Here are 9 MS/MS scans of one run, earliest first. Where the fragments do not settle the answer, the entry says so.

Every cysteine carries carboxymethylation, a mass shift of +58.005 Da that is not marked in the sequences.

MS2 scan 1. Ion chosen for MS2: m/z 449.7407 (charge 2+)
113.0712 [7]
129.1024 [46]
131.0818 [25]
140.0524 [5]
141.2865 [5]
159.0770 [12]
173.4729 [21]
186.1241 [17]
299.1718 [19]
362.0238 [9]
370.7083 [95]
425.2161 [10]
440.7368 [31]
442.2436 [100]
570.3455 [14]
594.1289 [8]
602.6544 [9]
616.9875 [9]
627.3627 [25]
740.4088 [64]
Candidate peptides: {"GTP[Oxidation]GKP[Oxidation]GPR": "likely, 70%", "other": "long shot, 30%"}
Neutral mass: 897.467 Da
Labelled peaks:
113.0712 [7] (?)
129.1024 [46] (?)
131.0818 [25] (a2)
140.0524 [5] (?)
141.2865 [5] (?)
159.0770 [12] (b2)
173.4729 [21] (?)
186.1241 [17] (int(GK))
299.1718 [19] (int(P[Oxidation]GK))
362.0238 [9] (?)
370.7083 [95] (y7++)
425.2161 [10] (y4-NH3)
440.7368 [31] (p-H2O++)
442.2436 [100] (y4)
570.3455 [14] (y5)
594.1289 [8] (?)
602.6544 [9] (?)
616.9875 [9] (?)
627.3627 [25] (y6)
740.4088 [64] (y7)

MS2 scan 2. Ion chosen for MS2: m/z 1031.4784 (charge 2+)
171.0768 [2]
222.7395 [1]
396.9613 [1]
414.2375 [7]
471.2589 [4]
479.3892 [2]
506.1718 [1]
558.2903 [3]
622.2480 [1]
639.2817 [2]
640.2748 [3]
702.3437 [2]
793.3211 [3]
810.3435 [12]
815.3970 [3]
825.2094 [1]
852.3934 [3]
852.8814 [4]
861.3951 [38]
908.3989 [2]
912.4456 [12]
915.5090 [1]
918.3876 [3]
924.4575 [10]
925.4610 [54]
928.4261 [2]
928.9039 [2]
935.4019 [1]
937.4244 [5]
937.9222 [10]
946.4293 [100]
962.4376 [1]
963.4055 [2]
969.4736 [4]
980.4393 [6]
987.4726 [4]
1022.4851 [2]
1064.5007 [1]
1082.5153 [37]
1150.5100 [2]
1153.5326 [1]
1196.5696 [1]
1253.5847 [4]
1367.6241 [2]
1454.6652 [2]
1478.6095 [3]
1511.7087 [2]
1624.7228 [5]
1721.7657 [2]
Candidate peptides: {"GLP[Oxidation]GPP[Oxidation]GSNGNP[Oxidation]GPP[Oxidation]GSSGPP[Oxidation]GK": "likely, 70%", "other": "long shot, 30%"}
Neutral mass: 2060.942 Da
Labelled peaks:
171.0768 [2] (int(P[Oxidation]G))
222.7395 [1] (?)
396.9613 [1] (?)
414.2375 [7] (y4)
471.2589 [4] (y5)
479.3892 [2] (?)
506.1718 [1] (?)
558.2903 [3] (y6)
622.2480 [1] (?)
639.2817 [2] (?)
640.2748 [3] (?)
702.3437 [2] (y8)
793.3211 [3] (?)
810.3435 [12] (?)
815.3970 [3] (y9)
825.2094 [1] (?)
852.3934 [3] (y19-H2O++)
852.8814 [4] (y19-NH3++)
861.3951 [38] (y19++)
908.3989 [2] (?)
912.4456 [12] (y10)
915.5090 [1] (?)
918.3876 [3] (?)
924.4575 [10] (?)
925.4610 [54] (?)
928.4261 [2] (?)
928.9039 [2] (?)
935.4019 [1] (?)
937.4244 [5] (y21-H2O++)
937.9222 [10] (y21-NH3++)
946.4293 [100] (y21++)
962.4376 [1] (b11-H2O)
963.4055 [2] (?)
969.4736 [4] (y11)
980.4393 [6] (b11)
987.4726 [4] (?)
1022.4851 [2] (p-H2O++)
1064.5007 [1] (y12-H2O)
1082.5153 [37] (y12)
1150.5100 [2] (b13)
1153.5326 [1] (?)
1196.5696 [1] (y13)
1253.5847 [4] (y14)
1367.6241 [2] (y15)
1454.6652 [2] (y16)
1478.6095 [3] (?)
1511.7087 [2] (?)
1624.7228 [5] (y18)
1721.7657 [2] (y19)

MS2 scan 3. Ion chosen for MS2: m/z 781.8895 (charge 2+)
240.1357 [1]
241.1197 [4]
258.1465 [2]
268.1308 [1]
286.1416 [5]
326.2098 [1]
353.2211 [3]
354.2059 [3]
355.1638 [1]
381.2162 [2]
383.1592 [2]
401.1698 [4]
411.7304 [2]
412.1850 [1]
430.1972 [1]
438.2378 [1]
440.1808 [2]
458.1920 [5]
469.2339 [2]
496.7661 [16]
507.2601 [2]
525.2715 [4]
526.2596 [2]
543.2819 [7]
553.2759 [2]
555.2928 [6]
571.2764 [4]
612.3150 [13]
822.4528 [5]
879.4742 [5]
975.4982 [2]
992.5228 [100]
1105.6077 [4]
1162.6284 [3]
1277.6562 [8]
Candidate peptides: no reliable match
Neutral mass: 1561.764 Da

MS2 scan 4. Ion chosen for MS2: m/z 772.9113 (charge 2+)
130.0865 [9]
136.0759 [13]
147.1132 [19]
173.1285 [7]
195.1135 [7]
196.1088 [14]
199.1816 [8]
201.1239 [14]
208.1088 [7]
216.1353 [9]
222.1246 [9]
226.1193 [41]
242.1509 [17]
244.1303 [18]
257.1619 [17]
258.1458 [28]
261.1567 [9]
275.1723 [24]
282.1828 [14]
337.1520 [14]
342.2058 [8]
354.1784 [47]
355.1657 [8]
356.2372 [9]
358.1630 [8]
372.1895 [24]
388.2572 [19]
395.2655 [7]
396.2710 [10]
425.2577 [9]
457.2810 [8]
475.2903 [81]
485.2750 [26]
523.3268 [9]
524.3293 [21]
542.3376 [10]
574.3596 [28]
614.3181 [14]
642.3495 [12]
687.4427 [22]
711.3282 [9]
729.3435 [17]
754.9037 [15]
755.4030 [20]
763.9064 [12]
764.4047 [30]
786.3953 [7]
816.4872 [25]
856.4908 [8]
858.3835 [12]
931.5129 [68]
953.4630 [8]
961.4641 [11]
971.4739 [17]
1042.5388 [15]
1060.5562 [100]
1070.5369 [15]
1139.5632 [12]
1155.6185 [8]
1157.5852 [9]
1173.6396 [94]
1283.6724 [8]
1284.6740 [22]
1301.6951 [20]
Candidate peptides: {"[Formyl]-SKQLEDELVSLQK": "very likely, 85%", "other": "long shot, 15%"}
Error: -0.8 ppm
Neutral mass: 1543.808 Da
Order not shown by the fragments: S1-K2
Labelled peaks:
130.0865 [9] (y1-NH3)
136.0759 [13] (?)
147.1132 [19] (y1)
173.1285 [7] (int(SL-CO))
195.1135 [7] (?)
196.1088 [14] (?)
199.1816 [8] (?)
201.1239 [14] (int(SL))
208.1088 [7] (?)
216.1353 [9] (a2)
222.1246 [9] (?)
226.1193 [41] (b2-H2O)
242.1509 [17] (int(QL))
244.1303 [18] (b2)
257.1619 [17] (y2-H2O)
258.1458 [28] (y2-NH3)
261.1567 [9] (?)
275.1723 [24] (y2)
282.1828 [14] (?)
337.1520 [14] (?)
342.2058 [8] (int(ELV))
354.1784 [47] (b3-H2O)
355.1657 [8] (b3-NH3)
356.2372 [9] (?)
358.1630 [8] (int(LED))
372.1895 [24] (b3)
388.2572 [19] (y3)
395.2655 [7] (?)
396.2710 [10] (?)
425.2577 [9] (?)
457.2810 [8] (y4-H2O)
475.2903 [81] (y4)
485.2750 [26] (b4)
523.3268 [9] (?)
524.3293 [21] (?)
542.3376 [10] (?)
574.3596 [28] (y5)
614.3181 [14] (b5)
642.3495 [12] (y11-H2O++)
687.4427 [22] (y6)
711.3282 [9] (b6-H2O)
729.3435 [17] (b6)
754.9037 [15] (?)
755.4030 [20] (?)
763.9064 [12] (p-H2O++)
764.4047 [30] (p-NH3++)
786.3953 [7] (?)
816.4872 [25] (y7)
856.4908 [8] (?)
858.3835 [12] (b7)
931.5129 [68] (y8)
953.4630 [8] (b8-H2O)
961.4641 [11] (?)
971.4739 [17] (b8)
1042.5388 [15] (y9-H2O)
1060.5562 [100] (y9)
1070.5369 [15] (b9)
1139.5632 [12] (b10-H2O)
1155.6185 [8] (y10-H2O)
1157.5852 [9] (b10)
1173.6396 [94] (y10)
1283.6724 [8] (?)
1284.6740 [22] (y11-NH3)
1301.6951 [20] (y11)

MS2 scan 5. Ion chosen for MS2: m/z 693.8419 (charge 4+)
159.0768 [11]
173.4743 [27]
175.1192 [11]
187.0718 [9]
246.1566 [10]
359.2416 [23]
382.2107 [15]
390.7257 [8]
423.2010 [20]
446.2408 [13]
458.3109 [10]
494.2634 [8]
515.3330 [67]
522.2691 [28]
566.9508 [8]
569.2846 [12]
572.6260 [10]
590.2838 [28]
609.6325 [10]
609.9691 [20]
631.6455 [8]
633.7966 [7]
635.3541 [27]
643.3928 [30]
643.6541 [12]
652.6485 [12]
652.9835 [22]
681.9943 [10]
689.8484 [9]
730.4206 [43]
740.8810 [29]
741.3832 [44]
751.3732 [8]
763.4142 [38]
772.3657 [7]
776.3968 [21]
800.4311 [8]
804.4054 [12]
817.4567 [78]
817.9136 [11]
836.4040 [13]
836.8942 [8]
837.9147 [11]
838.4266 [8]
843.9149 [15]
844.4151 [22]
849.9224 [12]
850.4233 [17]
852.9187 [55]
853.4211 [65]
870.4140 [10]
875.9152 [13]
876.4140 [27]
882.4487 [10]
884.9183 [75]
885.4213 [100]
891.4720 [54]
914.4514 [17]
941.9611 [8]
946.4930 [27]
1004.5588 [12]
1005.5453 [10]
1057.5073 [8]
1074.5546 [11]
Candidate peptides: {"DAVHVLQQLPLLDAM[Oxidation]QESSQGVLAR with a calcium ion in place of two protons (+37.947 Da) (unlocalised)": "very likely, 90%"}
Organism: Sus scrofa
Neutral mass: 2771.338 Da
Labelled peaks:
159.0768 [11] (a2)
173.4743 [27] (?)
175.1192 [11] (y1)
187.0718 [9] (b2)
246.1566 [10] (y2)
359.2416 [23] (y3)
382.2107 [15] (b7++)
390.7257 [8] (?)
423.2010 [20] (b4)
446.2408 [13] (b8++)
458.3109 [10] (y4)
494.2634 [8] (?)
515.3330 [67] (y5)
522.2691 [28] (b5)
566.9508 [8] (?)
569.2846 [12] (?)
572.6260 [10] (?)
590.2838 [28] (?)
609.6325 [10] (?)
609.9691 [20] (?)
631.6455 [8] (?)
633.7966 [7] (?)
635.3541 [27] (b6)
643.3928 [30] (y6)
643.6541 [12] (?)
652.6485 [12] (?)
652.9835 [22] (?)
681.9943 [10] (?)
689.8484 [9] (?)
730.4206 [43] (y7)
740.8810 [29] (b13++)
741.3832 [44] (b13++ isotope)
751.3732 [8] (?)
763.4142 [38] (b7)
772.3657 [7] (?)
776.3968 [21] (b14++)
800.4311 [8] (y8-NH3)
804.4054 [12] (?)
817.4567 [78] (y8)
817.9136 [11] (?)
836.4040 [13] (?)
836.8942 [8] (?)
837.9147 [11] (?)
838.4266 [8] (?)
843.9149 [15] (?)
844.4151 [22] (?)
849.9224 [12] (b15++)
850.4233 [17] (b15++ isotope)
852.9187 [55] (y16-CH4SO++)
853.4211 [65] (y16-CH4SO++ isotope)
870.4140 [10] (?)
875.9152 [13] (y16-H2O++)
876.4140 [27] (?)
882.4487 [10] (?)
884.9183 [75] (y16++)
885.4213 [100] (y16++ isotope)
891.4720 [54] (b8)
914.4514 [17] (?)
941.9611 [8] (?)
946.4930 [27] (y9)
1004.5588 [12] (b9)
1005.5453 [10] (?)
1057.5073 [8] (?)
1074.5546 [11] (y10)

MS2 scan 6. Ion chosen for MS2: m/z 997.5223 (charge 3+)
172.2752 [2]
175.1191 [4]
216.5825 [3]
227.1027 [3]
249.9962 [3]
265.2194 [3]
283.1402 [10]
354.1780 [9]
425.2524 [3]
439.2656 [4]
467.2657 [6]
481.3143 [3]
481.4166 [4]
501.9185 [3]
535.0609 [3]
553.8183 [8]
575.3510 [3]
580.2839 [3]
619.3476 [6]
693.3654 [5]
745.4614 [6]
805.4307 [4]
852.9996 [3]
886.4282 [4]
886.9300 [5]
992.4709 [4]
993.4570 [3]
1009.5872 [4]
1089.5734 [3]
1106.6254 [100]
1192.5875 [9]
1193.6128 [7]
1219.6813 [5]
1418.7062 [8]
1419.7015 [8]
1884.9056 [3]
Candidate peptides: no reliable match
Neutral mass: 2989.545 Da

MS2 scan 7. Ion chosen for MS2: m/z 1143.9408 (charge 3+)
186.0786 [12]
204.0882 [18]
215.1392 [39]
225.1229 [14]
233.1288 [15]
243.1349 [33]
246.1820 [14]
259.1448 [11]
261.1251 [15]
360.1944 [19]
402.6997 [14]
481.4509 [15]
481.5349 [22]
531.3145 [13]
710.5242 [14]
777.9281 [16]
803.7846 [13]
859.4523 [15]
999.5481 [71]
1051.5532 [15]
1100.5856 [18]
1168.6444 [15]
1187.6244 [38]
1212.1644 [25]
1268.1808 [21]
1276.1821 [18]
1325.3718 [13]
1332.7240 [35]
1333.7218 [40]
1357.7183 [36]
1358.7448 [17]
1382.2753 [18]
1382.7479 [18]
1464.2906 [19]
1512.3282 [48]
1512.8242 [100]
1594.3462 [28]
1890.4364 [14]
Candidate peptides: {"EIYPYVIQELRPTLNELGISTPEELGLDKV via the M+1 peak": "toss-up, 50%", "EIYPYVIQ[Deamidated]ELRPTLNELGISTPEELGLDKV": "long shot, 5%", "other": "toss-up, 45%"}
Deamidation and a 13C precursor both add about 1 Da.
Neutral mass: 3428.801 Da (M+1 peak)
Labelled peaks, taking the likeliest candidate:
186.0786 [12] (?)
204.0882 [18] (?)
215.1392 [39] (a2)
225.1229 [14] (b2-H2O)
233.1288 [15] (int(YP-CO))
243.1349 [33] (b2)
246.1820 [14] (y2)
259.1448 [11] (?)
261.1251 [15] (int(YP))
360.1944 [19] (int(PYV))
402.6997 [14] (?)
481.4509 [15] (?)
481.5349 [22] (?)
531.3145 [13] (y5)
710.5242 [14] (?)
777.9281 [16] (?)
803.7846 [13] (?)
859.4523 [15] (?)
999.5481 [71] (y9)
1051.5532 [15] (?)
1100.5856 [18] (y10)
1168.6444 [15] (?)
1187.6244 [38] (y11)
1212.1644 [25] (y22++)
1268.1808 [21] (?)
1276.1821 [18] (y23++)
1325.3718 [13] (?)
1332.7240 [35] (y24++)
1333.7218 [40] (?)
1357.7183 [36] (y13)
1358.7448 [17] (?)
1382.2753 [18] (y25++)
1382.7479 [18] (?)
1464.2906 [19] (?)
1512.3282 [48] (y27++)
1512.8242 [100] (y27++ isotope)
1594.3462 [28] (?)
1890.4364 [14] (?)

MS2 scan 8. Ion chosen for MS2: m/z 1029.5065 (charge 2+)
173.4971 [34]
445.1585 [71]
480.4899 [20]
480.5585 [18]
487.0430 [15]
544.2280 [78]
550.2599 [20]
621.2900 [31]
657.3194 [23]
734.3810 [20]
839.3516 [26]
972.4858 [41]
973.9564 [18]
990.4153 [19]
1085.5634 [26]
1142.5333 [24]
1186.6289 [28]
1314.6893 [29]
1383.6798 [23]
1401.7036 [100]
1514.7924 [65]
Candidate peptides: unassigned
Neutral mass: 2056.998 Da

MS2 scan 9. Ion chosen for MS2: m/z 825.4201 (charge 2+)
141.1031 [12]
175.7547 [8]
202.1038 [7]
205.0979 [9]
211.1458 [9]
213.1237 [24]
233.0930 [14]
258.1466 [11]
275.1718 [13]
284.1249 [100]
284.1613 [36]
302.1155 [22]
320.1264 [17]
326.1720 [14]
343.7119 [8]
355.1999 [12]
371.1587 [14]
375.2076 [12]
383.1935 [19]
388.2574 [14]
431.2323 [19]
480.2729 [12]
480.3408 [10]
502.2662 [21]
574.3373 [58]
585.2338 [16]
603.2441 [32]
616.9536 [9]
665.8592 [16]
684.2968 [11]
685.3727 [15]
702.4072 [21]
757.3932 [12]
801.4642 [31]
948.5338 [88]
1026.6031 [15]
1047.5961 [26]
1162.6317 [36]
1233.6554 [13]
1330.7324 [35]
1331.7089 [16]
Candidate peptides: {"[Formyl]-GFSPADVFVQWLQK": "toss-up, 55%", "GFS[Formyl]PADVFVQWLQK": "long shot, 30%", "other": "long shot, 15%"}
The fragments leave the site open.
Neutral mass: 1648.826 Da
Labelled peaks, taking the likeliest candidate:
141.1031 [12] (?)
175.7547 [8] (?)
202.1038 [7] (?)
205.0979 [9] (a2)
211.1458 [9] (?)
213.1237 [24] (?)
233.0930 [14] (b2)
258.1466 [11] (y2-NH3)
275.1718 [13] (y2)
284.1249 [100] (int(PAD))
284.1613 [36] (?)
302.1155 [22] (b3-H2O)
320.1264 [17] (b3)
326.1720 [14] (?)
343.7119 [8] (?)
355.1999 [12] (?)
371.1587 [14] (int(SPAD))
375.2076 [12] (?)
383.1935 [19] (int(PADV))
388.2574 [14] (y3)
431.2323 [19] (?)
480.2729 [12] (?)
480.3408 [10] (?)
502.2662 [21] (?)
574.3373 [58] (y4)
585.2338 [16] (b6-H2O)
603.2441 [32] (b6)
616.9536 [9] (?)
665.8592 [16] (y11++)
684.2968 [11] (b7-H2O)
685.3727 [15] (y5-NH3)
702.4072 [21] (?)
757.3932 [12] (?)
801.4642 [31] (y6)
948.5338 [88] (y7)
1026.6031 [15] (?)
1047.5961 [26] (y8)
1162.6317 [36] (y9)
1233.6554 [13] (y10)
1330.7324 [35] (y11)
1331.7089 [16] (?)

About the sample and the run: Taxon: Sus scrofa. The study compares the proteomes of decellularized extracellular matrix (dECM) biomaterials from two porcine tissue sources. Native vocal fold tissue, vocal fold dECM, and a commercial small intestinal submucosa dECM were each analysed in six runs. Experimental condition: material: vocal fold; treatment: decellularized. Proteins were digested with trypsin. The instrument in this experiment was Orbitrap Fusion.